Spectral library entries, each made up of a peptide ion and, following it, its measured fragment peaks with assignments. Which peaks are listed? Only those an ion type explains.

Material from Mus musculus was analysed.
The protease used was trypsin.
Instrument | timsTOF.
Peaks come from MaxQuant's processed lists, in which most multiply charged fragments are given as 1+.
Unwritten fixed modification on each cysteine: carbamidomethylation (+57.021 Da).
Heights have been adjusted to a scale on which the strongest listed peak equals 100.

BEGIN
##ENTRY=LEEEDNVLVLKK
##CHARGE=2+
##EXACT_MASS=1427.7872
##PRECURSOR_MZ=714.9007
102.055[23] "imm. E"
129.102[70] "y1-H2O"
130.086[18] "y1-NH3"
147.113[37] "y1"
215.139[100] "a2"
243.134[64] "b2"
275.208[23] "y2"
372.178[10] "b3"
388.292[27] "y3"
487.362[16] "y4"
600.445[17] "y5"
813.556[8] "y7"
928.593[12] "y8"
1057.628[17] "y9"
1168.656[20] "y10-H2O"
1186.671[55] "y10"
1297.692[11] "y11-H2O"
END
Confidence: near certain

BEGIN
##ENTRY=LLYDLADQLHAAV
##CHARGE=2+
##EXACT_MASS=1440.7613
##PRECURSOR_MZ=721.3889
171.112[9] "y2-H2O"
199.180[100] "a2"
227.175[64] "b2"
242.149[9] "y3-H2O"
392.181[32] "int(LYD)"
397.219[27] "y4"
505.265[18] "b4"
510.304[8] "y5"
638.363[9] "y6"
753.387[21] "y7"
824.424[35] "y8"
937.506[24] "y9"
1052.536[28] "y10"
1215.600[52] "y11"
END
Confidence: near certain